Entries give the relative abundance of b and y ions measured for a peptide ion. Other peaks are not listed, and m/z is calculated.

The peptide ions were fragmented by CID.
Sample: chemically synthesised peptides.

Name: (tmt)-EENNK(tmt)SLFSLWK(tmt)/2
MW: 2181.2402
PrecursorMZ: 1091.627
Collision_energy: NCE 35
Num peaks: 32
359.213 102 b1
376.276 500 y1
488.255 159 b2
562.355 704 y2
580.819 34 b6++
602.298 91 b3
637.361 45 b7++
675.439 272 y3
710.895 148 b8++
716.341 136 b4
733.960 114 y8++
754.411 284 b9++
762.471 704 y4
790.982 182 y9++
810.953 340 b10++
848.003 659 y10++
903.993 397 b11++
909.540 500 y5
912.525 999 y11++
1022.624 272 y6
1073.599 511 b5
1109.656 431 y7
1160.631 216 b6
1273.715 420 b7
1420.784 659 b8
1466.914 182 y8
1507.816 363 b9
1580.956 125 y9
1620.900 545 b10
1694.999 204 y10
1806.979 590 b11
1824.042 193 y11

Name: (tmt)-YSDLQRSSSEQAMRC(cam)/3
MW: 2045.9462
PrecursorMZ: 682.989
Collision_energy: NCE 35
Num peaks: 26
335.150 20 y2
393.234 20 b1
466.190 20 y3
480.266 10 b2
496.772 30 b6++
537.227 30 y4
540.288 20 b7++
583.804 10 b8++
595.292 619 b3
606.266 20 y10++
627.320 30 b9++
665.286 120 y5
670.296 50 y11++
691.841 70 b10++
708.377 60 b4
726.838 999 y12++
755.870 120 b11++
784.351 20 y13++
791.389 150 b12++
794.328 20 y6
836.435 50 b5
856.909 60 b13++
881.360 30 y7
934.960 80 b14++
968.392 30 y8
1055.424 60 y9

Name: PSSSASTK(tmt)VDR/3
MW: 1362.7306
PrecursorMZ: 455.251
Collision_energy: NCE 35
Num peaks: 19
175.119 70 y1
185.092 70 b2
272.124 40 b3
359.156 30 b4
373.740 30 y4++
389.214 50 y3
424.264 90 y5++
430.193 20 b5
467.780 110 y6++
488.269 40 b8++
503.298 180 y7++
517.225 20 b6
537.803 30 b9++
546.814 230 y8++
590.330 999 y9++
595.317 180 b10++
618.273 20 b7
633.846 809 y10++
1005.589 10 y7

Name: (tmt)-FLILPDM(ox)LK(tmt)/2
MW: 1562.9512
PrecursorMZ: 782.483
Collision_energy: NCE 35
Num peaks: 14
376.276 20 y1
377.239 30 b1
490.323 50 b2
603.407 80 b3
636.395 30 y3
716.491 120 b4
751.422 999 y4
848.475 80 y5
928.570 30 b6
961.559 40 y6
1074.643 20 y7
1075.606 10 b7
1187.727 10 y8
1188.690 10 b8

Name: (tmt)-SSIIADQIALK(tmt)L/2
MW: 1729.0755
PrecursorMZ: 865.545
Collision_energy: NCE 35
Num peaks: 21
317.202 40 b1
404.234 120 b2
489.360 270 y2
517.318 220 b3
602.444 170 y3
630.402 270 b4
673.481 280 y4
701.440 160 b5
786.565 140 y5
799.998 999 b11++
816.466 659 b6
914.624 500 y6
944.525 190 b7
1029.651 210 y7
1057.609 220 b8
1100.688 340 y8
1128.646 200 b9
1213.772 260 y9
1241.730 150 b10
1326.856 50 y10
1413.888 70 y11

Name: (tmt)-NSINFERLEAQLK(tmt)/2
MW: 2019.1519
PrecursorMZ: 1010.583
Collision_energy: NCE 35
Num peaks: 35
344.213 100 b1
376.276 589 y1
431.245 170 b2
489.360 370 y2
544.329 280 b3
545.796 50 b7++
602.338 20 b8++
608.367 30 y8++
617.418 200 y3
658.372 260 b4
666.859 140 b9++
681.901 50 y9++
688.456 999 y4
702.378 50 b10++
738.922 120 y10++
766.407 529 b11++
795.464 160 y11++
805.441 220 b5
817.498 200 y5
822.949 210 b12++
838.980 200 y12++
930.582 360 y6
934.483 649 b6
1086.683 599 y7
1090.584 170 b7
1203.668 130 b8
1215.726 160 y8
1332.711 989 b9
1362.794 130 y9
1403.748 210 b10
1476.837 320 y10
1531.807 440 b11
1589.921 80 y11
1644.891 529 b12
1676.953 150 y12

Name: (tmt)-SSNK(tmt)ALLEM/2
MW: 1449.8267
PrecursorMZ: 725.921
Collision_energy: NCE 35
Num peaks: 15
317.202 30 b1
404.234 20 b2
438.271 110 b4++
473.790 280 b5++
518.277 30 b3
530.332 609 b6++
586.874 649 b7++
651.395 999 b8++
875.535 20 b4
933.564 30 y6
946.572 40 b5
1047.607 20 y7
1059.656 50 b6
1134.639 40 y8
1172.740 30 b7